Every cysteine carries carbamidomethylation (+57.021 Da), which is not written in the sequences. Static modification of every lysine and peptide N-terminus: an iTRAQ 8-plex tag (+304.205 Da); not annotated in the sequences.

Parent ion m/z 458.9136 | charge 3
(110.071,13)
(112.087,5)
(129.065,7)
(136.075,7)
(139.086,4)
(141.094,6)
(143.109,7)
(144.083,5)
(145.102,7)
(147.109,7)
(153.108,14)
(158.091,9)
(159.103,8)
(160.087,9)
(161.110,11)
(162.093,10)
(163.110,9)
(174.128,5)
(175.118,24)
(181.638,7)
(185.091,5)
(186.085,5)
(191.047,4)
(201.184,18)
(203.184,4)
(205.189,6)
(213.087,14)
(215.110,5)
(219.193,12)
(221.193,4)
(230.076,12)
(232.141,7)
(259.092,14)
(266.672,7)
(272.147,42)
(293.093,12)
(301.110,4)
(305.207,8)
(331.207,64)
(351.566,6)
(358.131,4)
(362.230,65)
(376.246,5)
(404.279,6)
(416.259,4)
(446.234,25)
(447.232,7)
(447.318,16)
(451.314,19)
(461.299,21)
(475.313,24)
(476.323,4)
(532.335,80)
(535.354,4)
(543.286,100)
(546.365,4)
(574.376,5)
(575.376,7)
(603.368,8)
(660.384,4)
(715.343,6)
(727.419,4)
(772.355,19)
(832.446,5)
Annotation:
112.087,imm(R-17)
129.065,int(GA)
158.091,y1-17
175.118,y1
185.091,int(DP-28)
186.085,int(GAG)
213.087,int(DP)
215.110,y2-17
230.076,int(GGD)
232.141,y2
272.147,y5^2
331.207,y3
362.230,b1
446.234,y4
447.318,a2
475.313,b2
532.335,b3
543.286,y5
575.376,a4
603.368,b4
715.343,y7
772.355,y8
832.446,b7
Potential peptides:
- GLGAGGDPDVGR, confident
Mods: only the fixed ones
Elemental formula: C50[13C]7H95N18[15N]O20
Theoretical neutral mass: 1373.7206 Da
Precursor error: -1.2 ppm
Protein: Cell division protein FtsZ (PTTT1_LOCUS50652, A0A8J9TYS6)
Location: 44-55
Observed mass: 1373.719 Da
Order not shown by the fragments: G6-D7

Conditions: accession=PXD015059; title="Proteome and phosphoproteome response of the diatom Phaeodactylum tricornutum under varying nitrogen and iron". The sample is from Phaeodactylum tricornutum. Conditions of this sample: material: cells. Protein cleavage by trypsin. MS/MS acquired on LTQ Orbitrap Velos.